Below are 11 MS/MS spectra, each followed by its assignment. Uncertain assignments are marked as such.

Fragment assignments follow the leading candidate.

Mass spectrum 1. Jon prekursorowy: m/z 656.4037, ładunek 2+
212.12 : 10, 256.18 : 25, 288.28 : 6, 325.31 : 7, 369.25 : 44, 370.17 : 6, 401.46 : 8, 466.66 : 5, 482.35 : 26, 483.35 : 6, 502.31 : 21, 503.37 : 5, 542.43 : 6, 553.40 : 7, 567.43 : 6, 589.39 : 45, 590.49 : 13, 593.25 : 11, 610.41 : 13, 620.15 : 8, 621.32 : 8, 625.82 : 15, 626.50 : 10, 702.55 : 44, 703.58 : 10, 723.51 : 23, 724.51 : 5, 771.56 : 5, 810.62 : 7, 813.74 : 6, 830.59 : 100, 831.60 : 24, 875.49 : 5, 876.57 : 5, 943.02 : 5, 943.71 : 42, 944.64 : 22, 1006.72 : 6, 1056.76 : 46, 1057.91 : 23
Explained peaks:
* 288.28 = y2 +LR
* 401.46 = y3 +L
* 502.31 = y4 +T
* 589.39 = y5 +S
* 702.55 = y6 +L
* 830.59 = y7 +Q
* 943.71 = y8 +I
* 1056.76 = y9 +L
* 593.25 = y10++ +Q
* 256.18 = b2 +(+26.02)-TQ
* 369.25 = b3 +L
* 482.35 = b4 +I
* 610.41 = b5 +Q
* 723.51 = b6 +L
* 810.62 = b7 +S
* 1006.72 = b9-H2O
* 370.17 = b3 13C
* 483.35 = b4 13C
* 503.37 = y4 13C
* 590.49 = y5 13C
* 703.58 = y6 13C
* 724.51 = b6 13C
* 831.60 = y7 13C
* 944.64 = y8 13C
* 1057.91 = y9 13C
Peptide matches:
#1 (+26.02)-TQLIQLSTLLR (80%)

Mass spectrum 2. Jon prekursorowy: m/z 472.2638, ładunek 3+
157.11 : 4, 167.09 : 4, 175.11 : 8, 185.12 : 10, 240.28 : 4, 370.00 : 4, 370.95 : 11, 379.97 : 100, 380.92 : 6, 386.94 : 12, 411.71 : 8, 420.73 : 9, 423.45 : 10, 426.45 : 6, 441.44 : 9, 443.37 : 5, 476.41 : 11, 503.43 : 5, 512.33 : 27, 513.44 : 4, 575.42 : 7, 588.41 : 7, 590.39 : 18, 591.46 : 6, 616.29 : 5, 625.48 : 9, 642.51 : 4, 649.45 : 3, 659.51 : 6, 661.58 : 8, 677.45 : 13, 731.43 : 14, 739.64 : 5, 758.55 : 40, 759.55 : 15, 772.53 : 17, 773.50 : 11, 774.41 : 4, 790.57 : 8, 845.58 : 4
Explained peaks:
* 476.41 = y4
* 575.42 = y5 +V
* 790.57 = y7 +NT
* 441.44 = b3 +(+57.02)-RVQ
* 512.33 = b4 +A
* 625.48 = b5 +L
* 739.64 = b6 +N
* 420.73 = b7++ +T
* 772.53 = y7-H2O
* 386.94 = y7-H2O++
* 443.37 = y8-H2O++
* 423.45 = b3-H2O
* 513.44 = b4 13C
* 773.50 = y7-H2O 13C
Peptide matches:
#1 (+57.02)-RVQALNTVNQSK (70%)

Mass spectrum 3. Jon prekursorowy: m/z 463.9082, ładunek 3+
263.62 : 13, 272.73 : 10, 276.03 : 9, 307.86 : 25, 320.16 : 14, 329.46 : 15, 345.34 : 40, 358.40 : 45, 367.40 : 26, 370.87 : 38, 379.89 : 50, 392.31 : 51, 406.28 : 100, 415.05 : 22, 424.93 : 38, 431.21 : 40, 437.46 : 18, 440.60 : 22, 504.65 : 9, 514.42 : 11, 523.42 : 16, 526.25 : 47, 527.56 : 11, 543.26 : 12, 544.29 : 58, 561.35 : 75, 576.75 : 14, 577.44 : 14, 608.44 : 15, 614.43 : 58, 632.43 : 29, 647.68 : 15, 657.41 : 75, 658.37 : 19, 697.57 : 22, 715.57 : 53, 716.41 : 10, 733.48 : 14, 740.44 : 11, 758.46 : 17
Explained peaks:
* 345.34 = y3 +GLR
* 561.35 = y5 +TD
* 632.43 = y6 +A
* 733.48 = y7 +T
* 367.40 = y7++
* 544.29 = b4
* 272.73 = b4++
* 657.41 = b5 +L
* 329.46 = b5++
* 758.46 = b6 +T
* 379.89 = b6++
* 523.42 = b9++ +ATD
* 608.44 = b11++ +GL
* 307.86 = y6-H2O++
* 740.44 = b6-H2O
* 370.87 = b6-H2O++
* 514.42 = b9-H2O++
* 658.37 = b5 13C
Peptide matches:
#1 (+57.02)-RNESLTATDGLR (50%)
#2 RNE(+57.02)SLTATDGLR (20%)
The doubt is over which residue is modified.

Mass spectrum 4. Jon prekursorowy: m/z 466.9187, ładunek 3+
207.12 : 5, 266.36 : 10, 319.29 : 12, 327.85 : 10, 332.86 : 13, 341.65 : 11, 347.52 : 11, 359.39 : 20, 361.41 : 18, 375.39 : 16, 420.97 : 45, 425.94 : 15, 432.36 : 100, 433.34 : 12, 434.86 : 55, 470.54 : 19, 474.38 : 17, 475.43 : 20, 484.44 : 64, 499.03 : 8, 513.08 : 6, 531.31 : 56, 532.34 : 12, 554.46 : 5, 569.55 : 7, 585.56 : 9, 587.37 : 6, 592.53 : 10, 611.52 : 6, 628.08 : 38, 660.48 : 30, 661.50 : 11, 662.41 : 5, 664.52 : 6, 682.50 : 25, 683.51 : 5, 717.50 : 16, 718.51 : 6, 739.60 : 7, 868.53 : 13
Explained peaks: -
Peptide matches: unassigned

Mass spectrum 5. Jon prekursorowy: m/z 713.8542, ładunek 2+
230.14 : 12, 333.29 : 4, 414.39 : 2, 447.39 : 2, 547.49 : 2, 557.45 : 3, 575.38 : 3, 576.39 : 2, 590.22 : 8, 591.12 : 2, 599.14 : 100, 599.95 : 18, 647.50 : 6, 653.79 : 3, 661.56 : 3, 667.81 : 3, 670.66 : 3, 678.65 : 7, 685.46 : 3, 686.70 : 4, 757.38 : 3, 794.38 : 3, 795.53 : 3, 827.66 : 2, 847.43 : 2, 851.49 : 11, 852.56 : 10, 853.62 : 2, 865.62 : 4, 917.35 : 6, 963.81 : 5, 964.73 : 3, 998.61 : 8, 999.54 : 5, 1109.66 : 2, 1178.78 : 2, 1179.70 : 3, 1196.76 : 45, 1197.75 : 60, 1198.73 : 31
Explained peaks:
* 333.29 = y2 +WK
* 1197.75 = y10
* 599.14 = y10++
* 230.14 = b2 +TQ
* 575.38 = b5 +PTF
* 1179.70 = y10-H2O
* 557.45 = b5-H2O
* 1198.73 = y10 13C
Peptide matches:
#1 TQPTFGFTVN(+0.98)WK (55%)
#2 TQ(+0.98)PTFGFTVNWK (10%)
The doubt is over which residue is modified.

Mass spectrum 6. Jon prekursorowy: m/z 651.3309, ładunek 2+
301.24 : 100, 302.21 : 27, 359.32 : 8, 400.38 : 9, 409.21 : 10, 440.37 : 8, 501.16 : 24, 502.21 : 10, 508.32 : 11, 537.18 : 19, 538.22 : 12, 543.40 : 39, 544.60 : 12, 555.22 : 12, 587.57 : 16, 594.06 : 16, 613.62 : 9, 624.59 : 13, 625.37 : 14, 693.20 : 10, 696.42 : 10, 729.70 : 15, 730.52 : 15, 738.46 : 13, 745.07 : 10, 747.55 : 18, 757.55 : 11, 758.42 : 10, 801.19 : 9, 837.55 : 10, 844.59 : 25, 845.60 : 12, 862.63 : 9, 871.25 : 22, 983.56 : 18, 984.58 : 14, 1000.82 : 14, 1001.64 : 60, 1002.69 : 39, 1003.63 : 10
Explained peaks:
* 301.24 = y3 +PGK
* 400.38 = y4 +V
* 747.55 = y7 +VFT
* 844.59 = y8 +D(-18.01)
* 1000.82 = y10 +GV
* 594.06 = y11++ +W
* 359.32 = b3 +DWG
* 555.22 = b5 +VD(-18.01)
* 1001.64 = b9
* 440.37 = b4-H2O
* 537.18 = b5-H2O
* 501.16 = y10++ or y5
* 983.56 = b9-H2O or y10-NH3
* 845.60 = y8 13C
* 1002.69 = b9 13C
Peptide matches:
#1 DWGVD(-18.01)VFTVPGK (85%)
Backbone bonds with an ion: 7 of 11
Protein's organism: Escherichia coli
Order not shown by the fragments: V6-T8, P10-K12

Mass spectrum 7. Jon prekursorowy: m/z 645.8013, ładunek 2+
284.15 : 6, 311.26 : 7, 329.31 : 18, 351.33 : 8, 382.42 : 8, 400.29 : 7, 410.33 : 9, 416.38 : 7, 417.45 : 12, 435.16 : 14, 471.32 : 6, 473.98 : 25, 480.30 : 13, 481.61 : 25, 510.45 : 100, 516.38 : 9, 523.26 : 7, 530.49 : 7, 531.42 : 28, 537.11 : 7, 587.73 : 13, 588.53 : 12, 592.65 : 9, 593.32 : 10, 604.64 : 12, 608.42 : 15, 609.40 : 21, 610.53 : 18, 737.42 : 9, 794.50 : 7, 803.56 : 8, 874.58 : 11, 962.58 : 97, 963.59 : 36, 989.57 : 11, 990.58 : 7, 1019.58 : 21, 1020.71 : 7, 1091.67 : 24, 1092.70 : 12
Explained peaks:
* 351.33 = y3 +FGK
* 480.30 = y4 +E
* 608.42 = y5 +Q
* 737.42 = y6 +E
* 962.58 = y8 +PQ
* 329.31 = b3 +AAE(+57.02)
* 311.26 = b3-H2O
* 794.50 = b7-NH3
* 963.59 = y8 13C
Peptide matches:
#1 AAE(+57.02)PQEQEFGK (45%)
#2 (+57.02)-AAEPQEQEFGK (20%)
The doubt is over which residue is modified.

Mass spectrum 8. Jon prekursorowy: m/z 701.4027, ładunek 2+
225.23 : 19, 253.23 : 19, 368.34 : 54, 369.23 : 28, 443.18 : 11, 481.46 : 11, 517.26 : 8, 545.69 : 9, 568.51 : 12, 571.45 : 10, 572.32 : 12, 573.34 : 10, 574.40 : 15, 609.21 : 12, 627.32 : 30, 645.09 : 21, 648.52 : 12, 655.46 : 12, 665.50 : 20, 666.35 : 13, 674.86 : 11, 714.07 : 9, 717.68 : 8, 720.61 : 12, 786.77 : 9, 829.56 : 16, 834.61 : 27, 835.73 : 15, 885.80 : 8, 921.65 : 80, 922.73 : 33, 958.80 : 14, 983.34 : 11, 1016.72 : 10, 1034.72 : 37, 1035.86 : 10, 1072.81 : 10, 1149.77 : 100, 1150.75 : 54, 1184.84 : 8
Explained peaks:
* 720.61 = y6
* 834.61 = y7 +N
* 921.65 = y8 +S
* 1034.72 = y9 +L
* 1149.77 = y10 +D
* 253.23 = b2 +(+26.02)-IL
* 368.34 = b3 +D
* 481.46 = b4 +L
* 568.51 = b5 +S
* 829.56 = b7 +NF
* 1184.84 = b10 +EIL
* 1016.72 = y9-H2O
* 665.50 = b6-NH3
* 225.23 = a2
* 835.73 = y7 13C
* 922.73 = y8 13C
* 1035.86 = y9 13C
* 1150.75 = y10 13C
Peptide matches:
#1 (+26.02)-ILDLSNFEILAK (70%)

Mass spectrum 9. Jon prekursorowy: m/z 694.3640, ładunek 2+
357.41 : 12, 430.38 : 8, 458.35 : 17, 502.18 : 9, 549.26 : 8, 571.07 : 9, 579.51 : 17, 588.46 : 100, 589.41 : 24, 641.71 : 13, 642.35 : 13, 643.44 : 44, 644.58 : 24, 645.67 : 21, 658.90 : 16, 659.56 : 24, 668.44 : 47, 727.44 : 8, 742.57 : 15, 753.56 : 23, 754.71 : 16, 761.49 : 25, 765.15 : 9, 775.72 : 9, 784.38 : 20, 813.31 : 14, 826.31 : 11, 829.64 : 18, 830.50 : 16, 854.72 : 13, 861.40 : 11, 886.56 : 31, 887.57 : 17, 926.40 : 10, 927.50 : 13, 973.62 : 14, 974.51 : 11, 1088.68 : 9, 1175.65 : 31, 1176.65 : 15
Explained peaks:
* 357.41 = y3 +PIK
* 458.35 = y4 +T
* 643.44 = y6 +GQ
* 829.64 = y7 +W
* 886.56 = y8 +G
* 973.62 = y9 +S
* 1088.68 = y10 +N(+0.98)
* 1175.65 = y11 +S
* 588.46 = y11++
* 502.18 = b5
* 727.44 = b7-H2O
* 784.38 = b8-H2O
* 644.58 = y6 13C
* 887.57 = y8 13C
* 1176.65 = y11 13C
Peptide matches:
#1 VLSN(+0.98)SGWGQTPIK (95%)
Backbone bonds with an ion: 8 of 12
Protein's organism: Homo sapiens
Order not shown by the fragments: V1-L2, G8-Q9, P11-K13

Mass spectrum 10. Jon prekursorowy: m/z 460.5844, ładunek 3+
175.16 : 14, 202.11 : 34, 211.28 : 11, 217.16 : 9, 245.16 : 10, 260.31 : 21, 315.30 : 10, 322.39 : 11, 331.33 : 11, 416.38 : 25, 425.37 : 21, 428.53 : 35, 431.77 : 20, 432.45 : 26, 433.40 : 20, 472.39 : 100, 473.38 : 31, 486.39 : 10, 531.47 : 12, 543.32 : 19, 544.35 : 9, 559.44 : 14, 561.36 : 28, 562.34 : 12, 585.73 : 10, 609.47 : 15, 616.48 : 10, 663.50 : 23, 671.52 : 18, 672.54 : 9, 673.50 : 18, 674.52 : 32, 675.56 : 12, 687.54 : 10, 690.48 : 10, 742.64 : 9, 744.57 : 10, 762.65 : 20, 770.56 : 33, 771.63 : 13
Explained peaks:
* 175.16 = y1 +R
* 472.39 = y4 +PLS
* 609.47 = y5 +H
* 486.39 = b4
* 543.32 = b5 +G
* 473.38 = y4 13C
Peptide matches:
#1 RETVGQ(+0.98)VHPLSR (95%)
Backbone bonds with an ion: 5 of 11
Protein's organism: Homo sapiens
Order not shown by the fragments: R1-V4, Q6-V7, P9-S11

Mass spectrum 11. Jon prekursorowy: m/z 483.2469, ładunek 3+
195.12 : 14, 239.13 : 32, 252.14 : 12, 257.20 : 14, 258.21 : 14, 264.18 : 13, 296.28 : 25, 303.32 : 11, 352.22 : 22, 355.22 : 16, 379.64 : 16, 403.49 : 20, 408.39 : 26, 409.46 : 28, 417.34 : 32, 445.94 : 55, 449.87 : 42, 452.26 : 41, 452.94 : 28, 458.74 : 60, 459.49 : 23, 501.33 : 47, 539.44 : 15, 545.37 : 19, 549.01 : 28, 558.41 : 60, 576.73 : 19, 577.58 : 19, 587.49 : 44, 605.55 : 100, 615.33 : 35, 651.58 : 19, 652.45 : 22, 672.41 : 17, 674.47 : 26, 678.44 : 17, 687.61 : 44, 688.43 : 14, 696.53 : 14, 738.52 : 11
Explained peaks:
* 501.33 = y4
* 615.33 = y5 +N
* 549.01 = y9++
* 605.55 = y10++ +L
* 449.87 = y11+++ +H
* 239.13 = b2 +TH
* 352.22 = b3 +L
* 417.34 = b7++
* 587.49 = b10++ +NPE
* 651.58 = b11++ +Q
* 257.20 = y2-H2O
* 258.21 = y2-NH3
* 408.39 = b7-H2O++
Peptide matches:
#1 THLSLSH(+57.02)NPEQK (35%)
#2 (+57.02)-THLSLSHNPEQK (15%)
#3 THLSLSHNPE(+57.02)QK (10%)
#4 TH(+57.02)LSLSHNPEQK (10%)
The doubt is over which residue is modified.

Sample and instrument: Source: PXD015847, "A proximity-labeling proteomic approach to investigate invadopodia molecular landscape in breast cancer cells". Sample species: Homo sapiens. Digested with trypsin. The instrument was LTQ Orbitrap Velos. Fragments were measured at unit resolution, so match them within 0.5 m/z.